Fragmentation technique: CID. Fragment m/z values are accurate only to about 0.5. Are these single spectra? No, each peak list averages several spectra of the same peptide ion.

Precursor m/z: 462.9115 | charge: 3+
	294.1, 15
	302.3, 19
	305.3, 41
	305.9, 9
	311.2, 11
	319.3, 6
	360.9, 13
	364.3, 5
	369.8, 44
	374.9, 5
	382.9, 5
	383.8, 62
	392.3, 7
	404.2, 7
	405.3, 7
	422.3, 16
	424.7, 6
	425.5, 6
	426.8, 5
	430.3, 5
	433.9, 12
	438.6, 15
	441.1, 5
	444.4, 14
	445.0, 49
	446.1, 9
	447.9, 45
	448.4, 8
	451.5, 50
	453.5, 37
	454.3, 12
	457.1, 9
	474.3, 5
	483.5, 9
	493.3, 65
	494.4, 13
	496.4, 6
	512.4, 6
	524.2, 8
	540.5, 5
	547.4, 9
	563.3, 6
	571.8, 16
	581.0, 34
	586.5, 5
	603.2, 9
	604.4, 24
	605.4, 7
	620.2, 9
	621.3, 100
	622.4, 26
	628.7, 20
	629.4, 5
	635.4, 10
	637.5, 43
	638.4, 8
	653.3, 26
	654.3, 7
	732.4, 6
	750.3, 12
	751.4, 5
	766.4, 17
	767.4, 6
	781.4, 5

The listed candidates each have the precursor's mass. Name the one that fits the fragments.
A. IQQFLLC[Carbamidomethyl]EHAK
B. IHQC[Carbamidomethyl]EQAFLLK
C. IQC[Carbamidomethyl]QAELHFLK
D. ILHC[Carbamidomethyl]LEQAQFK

Selected: D, ILHC[Carbamidomethyl]LEQAQFK. Matching the b and y ions to the spectrum gives 3 for A, 4 for B, 3 for C and 17 for D.

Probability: 99%
Peak annotations:
294.1  y2
422.3  y3
493.3  y4
621.3  y5
311.2  y5^2
750.3  y6
512.4  y8^2
581.0  y9^2
364.3  b3
524.2  b4
319.3  b5^2
766.4  b6
383.8  b6^2
447.9  b7^2
483.5  b8^2
547.4  b9^2
404.2  y3-H2O
637.5  y10^2 or b5
457.1  precursor-H2O^3
494.4  y4 isotope
622.4  y5 isotope
751.4  y6 isotope
767.4  b6 isotope